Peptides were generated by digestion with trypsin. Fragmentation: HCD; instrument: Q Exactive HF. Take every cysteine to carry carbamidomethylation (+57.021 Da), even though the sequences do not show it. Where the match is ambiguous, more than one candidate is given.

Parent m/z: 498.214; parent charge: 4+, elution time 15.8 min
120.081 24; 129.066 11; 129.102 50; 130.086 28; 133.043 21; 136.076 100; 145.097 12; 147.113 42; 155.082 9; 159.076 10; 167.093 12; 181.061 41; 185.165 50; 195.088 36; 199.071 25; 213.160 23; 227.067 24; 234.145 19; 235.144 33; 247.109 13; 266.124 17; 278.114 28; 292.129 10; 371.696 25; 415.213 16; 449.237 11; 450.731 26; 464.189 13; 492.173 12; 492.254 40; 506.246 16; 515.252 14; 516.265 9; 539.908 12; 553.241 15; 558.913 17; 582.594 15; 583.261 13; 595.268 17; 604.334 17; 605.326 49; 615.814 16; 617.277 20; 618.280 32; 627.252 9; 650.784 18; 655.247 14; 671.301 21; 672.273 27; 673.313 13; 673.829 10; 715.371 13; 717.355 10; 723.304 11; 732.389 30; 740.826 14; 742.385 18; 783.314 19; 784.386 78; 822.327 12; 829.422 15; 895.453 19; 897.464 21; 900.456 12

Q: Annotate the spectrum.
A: y1 +K (147.11); y2 +S (234.15); y6 (605.33); y7 +H (742.39); y7++ (371.70); y8 +S (829.42); y8++ (415.21); y9 +A (900.46); y9++ (450.73); y10++ +E (515.25); y11++ +C (595.27); y13++ +YQ (740.83); y14+++ +H (539.91); y15+++ +G (558.91); y16+++ +A (582.59); y1-H2O (129.10); y1-NH3 (130.09); y10-H2O++ (506.25); y12-NH3++ (650.78); b2-H2O (227.07); b6-H2O (655.25); internal AGH (266.12); imm(C(cam)) (133.04); imm(Y) (136.08)

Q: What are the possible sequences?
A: EDAGHYQCEASHLGNSSK 99%

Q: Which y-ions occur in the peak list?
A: y1, y2, y6, y7, y8, y9, y10, y11, y13, y14, y15 and y16.

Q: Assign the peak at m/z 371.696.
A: Peak m/z 371.696 -> y7++: the last 7 residues (HLGNSSK), charge 2+.

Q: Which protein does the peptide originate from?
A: CEA cell adhesion molecule 21 (LOC110260994, A0A4X1W3E2), residues 301 to 318; the same sequence is also encoded elsewhere (other genes: 14).

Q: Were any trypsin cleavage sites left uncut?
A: There are none.